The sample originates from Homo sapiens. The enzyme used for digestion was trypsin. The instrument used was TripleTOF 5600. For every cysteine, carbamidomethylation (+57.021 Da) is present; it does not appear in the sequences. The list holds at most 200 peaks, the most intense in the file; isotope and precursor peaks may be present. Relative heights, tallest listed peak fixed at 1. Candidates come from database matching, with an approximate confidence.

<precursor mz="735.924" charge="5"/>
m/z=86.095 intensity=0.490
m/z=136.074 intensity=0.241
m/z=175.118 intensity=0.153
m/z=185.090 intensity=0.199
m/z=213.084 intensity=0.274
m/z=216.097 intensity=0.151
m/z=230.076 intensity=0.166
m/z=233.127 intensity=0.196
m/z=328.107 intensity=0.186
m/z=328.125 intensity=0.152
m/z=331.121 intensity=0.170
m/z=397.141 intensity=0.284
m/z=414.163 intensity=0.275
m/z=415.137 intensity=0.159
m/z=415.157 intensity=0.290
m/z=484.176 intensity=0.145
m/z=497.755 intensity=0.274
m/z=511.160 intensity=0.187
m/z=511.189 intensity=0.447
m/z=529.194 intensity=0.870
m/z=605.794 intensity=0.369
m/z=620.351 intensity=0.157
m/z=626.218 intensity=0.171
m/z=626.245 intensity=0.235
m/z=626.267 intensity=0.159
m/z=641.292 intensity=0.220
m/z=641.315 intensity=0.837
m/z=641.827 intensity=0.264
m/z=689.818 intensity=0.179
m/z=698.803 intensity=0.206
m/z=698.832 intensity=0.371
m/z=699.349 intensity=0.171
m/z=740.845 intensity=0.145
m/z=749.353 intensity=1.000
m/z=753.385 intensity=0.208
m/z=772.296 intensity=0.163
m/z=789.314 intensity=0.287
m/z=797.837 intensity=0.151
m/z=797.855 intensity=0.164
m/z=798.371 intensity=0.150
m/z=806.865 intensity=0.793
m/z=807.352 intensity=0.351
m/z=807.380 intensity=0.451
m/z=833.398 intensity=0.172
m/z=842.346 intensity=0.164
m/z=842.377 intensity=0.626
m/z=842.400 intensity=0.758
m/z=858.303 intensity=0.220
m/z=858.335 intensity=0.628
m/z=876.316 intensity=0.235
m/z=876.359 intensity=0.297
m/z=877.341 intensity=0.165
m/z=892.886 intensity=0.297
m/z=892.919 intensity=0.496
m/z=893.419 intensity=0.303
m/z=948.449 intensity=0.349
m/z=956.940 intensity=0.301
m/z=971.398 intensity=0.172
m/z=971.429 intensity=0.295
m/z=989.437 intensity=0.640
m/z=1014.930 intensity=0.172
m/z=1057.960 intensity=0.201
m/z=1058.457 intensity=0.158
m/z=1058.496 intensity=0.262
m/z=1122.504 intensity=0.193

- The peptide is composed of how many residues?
  Residues: 33.

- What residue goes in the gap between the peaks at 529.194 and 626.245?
  The spacing comes out at 97.051. That corresponds to proline (P), residue mass 97.053.

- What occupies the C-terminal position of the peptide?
  The residue is arginine (R).

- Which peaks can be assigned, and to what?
    749.353 y13^2
  529.194 b5
  641.315 y11^2
  806.865 y14^2
  989.437 b9
  858.335 b8-H2O
  842.377 y15^2
  86.095 L/I immonium
  511.189 b5-H2O
  698.832 y12^2
  605.794 y10^2
  956.940 y17^2
  876.359 b8
  892.886 y16^2
  415.157 b4
  789.314 b7
  397.141 b4-H2O
  414.163 int PDSN
  213.084 b2
  497.755 y8^2
  136.074 Y immonium
  626.245 b6
  753.385 y6-NH3
  1057.960 y19^2
  185.090 a2
  1122.504 y20^2
  689.818 y12-H2O^2
  971.398 b9-H2O
  797.855 y14-H2O^2
  772.296 b7-NH3
  1058.457 y19^2 isotope
  175.118 y1
  740.845 y13-NH3^2

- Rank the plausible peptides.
  DPDSNPYSLLDNTESDQTADTDASESHHSTNRR
How sure: 0.95

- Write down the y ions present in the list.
  y1, y8, y10, y11, y12, y13, y14, y15, y16, y17, y19 and y20.

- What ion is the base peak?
  It is y13^2 at m/z 749.353: the last 13 residues (TDASESHHSTNRR), charge 2+.

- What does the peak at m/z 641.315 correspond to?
  m/z 641.315 is labelled y11^2, which refers to the last 11 residues (ASESHHSTNRR), charge 2+.